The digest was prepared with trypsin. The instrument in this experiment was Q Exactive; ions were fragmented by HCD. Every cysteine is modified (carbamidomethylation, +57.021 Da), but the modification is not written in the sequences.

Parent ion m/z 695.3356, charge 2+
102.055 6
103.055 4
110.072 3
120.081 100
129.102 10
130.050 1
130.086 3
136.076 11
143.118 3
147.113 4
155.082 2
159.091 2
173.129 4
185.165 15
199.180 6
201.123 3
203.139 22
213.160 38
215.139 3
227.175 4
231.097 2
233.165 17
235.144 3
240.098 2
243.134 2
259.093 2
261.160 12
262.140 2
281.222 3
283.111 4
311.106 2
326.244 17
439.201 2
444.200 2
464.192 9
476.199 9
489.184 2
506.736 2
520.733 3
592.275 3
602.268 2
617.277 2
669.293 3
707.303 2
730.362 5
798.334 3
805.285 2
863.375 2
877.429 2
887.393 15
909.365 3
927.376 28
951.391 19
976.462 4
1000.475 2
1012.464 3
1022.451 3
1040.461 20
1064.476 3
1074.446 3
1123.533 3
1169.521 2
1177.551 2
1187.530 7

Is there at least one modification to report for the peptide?
Yes, list oxidation on M1.

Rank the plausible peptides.
M(ox)YKTEEEIFLA
Certainty: confident

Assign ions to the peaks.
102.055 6 imm. E
103.055 4 ?
110.072 3 ?
120.081 100 imm. F
129.102 10 ?
130.050 1 ?
130.086 3 ?
136.076 11 imm. Y
143.118 3 ?
147.113 4 ?
155.082 2 ?
159.091 2 ?
173.129 4 ?
185.165 15 ?
199.180 6 ?
201.123 3 ?
203.139 22 y2
213.160 38 ?
215.139 3 internal EI-CO
227.175 4 ?
231.097 2 internal TE
233.165 17 internal IF-CO
235.144 3 ?
240.098 2 ?
243.134 2 internal EI
259.093 2 internal EE
261.160 12 internal IF
262.140 2 ?
281.222 3 ?
283.111 4 a2
311.106 2 b2
326.244 17 ?
439.201 2 b3
444.200 2 ?
464.192 9 b7++
476.199 9 ?
489.184 2 internal TEEE
506.736 2 ?
520.733 3 b8++
592.275 3 ?
602.268 2 ?
617.277 2 ?
669.293 3 b5
707.303 2 ?
730.362 5 ?
798.334 3 b6
805.285 2 ?
863.375 2 b7-CH4SO
877.429 2 ?
887.393 15 ?
909.365 3 b7-H2O
927.376 28 b7
951.391 19 ?
976.462 4 b8-CH4SO
1000.475 2 ?
1012.464 3 a8
1022.451 3 b8-H2O
1040.461 20 b8
1064.476 3 ?
1074.446 3 ?
1123.533 3 b9-CH4SO
1169.521 2 b9-H2O
1177.551 2 ?
1187.530 7 b9

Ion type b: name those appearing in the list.
b2, b3, b5, b6, b7, b8 and b9.

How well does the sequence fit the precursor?
The calculated m/z comes out at 695.3340, for an error of +2.4 ppm.